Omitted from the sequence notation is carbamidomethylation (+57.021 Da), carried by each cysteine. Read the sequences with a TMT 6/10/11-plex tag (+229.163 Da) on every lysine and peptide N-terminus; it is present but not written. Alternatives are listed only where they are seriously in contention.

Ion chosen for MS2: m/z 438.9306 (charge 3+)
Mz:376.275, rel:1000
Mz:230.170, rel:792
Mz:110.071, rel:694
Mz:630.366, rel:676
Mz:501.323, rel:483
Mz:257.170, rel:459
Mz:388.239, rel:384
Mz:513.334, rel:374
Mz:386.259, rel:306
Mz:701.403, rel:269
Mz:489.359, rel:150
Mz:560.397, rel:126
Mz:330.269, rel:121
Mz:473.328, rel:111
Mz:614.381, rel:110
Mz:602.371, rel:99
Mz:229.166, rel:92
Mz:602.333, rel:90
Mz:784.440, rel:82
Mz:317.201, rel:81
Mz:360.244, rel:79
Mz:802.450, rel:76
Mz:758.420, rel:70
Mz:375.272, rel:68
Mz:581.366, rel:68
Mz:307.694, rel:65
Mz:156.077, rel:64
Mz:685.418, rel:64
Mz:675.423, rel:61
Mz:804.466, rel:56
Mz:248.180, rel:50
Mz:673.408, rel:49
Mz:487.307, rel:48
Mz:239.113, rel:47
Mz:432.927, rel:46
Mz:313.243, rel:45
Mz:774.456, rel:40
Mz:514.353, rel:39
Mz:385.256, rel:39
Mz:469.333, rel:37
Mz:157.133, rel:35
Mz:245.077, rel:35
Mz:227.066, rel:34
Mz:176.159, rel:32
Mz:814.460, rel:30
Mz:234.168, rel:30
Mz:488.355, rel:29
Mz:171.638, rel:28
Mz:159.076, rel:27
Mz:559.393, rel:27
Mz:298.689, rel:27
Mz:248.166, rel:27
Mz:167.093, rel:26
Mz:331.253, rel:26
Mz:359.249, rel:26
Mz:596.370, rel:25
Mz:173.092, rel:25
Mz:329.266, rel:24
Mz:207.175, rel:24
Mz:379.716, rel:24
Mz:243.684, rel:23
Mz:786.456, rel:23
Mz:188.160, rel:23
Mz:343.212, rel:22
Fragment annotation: y1 (376.275), y2 (513.334), y2^2 (257.170), y3 (614.381), y3^2 (307.694), y4 (685.418), y4^2 (343.212), y5 (814.460), b1 (317.201), b2 (388.239), b3 (501.323), b4 (630.366), b5 (701.403), b6 (802.450), y1-NH3 (359.249), y3-H2O (596.370), y3-H2O^2 (298.689), b6-H2O (784.440), a2 (360.244), a3 (473.328), a4 (602.371), a5 (673.408), a6 (774.456), precursor-H2O^3 (432.927), AT internal (173.092), TH internal (239.113), imm(H) (110.071), intact tag (230.170)
Suggested sequence: SALEATHK (confident, 99%)
PTMs: only the fixed ones; Formula: C52[13C]8H101N13[15N]2O17; Explained intensity: 75%; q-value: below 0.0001; Organism: Drosophila melanogaster; Observed mass: 1313.770 Da; Order not shown by the fragments: none

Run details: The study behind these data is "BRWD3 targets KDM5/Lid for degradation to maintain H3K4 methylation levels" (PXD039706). Species: Drosophila melanogaster. Conditions of this sample: material: embryos; time: 18-24 h after egg laying; extract: anti-HA immunoprecipitation; mixed conditions: BRWD3-HA IP and Oregon-R control IP, 3 replicates each. Protein cleavage by trypsin. Mass spectrometer: Orbitrap Fusion. Fragmentation method: HCD.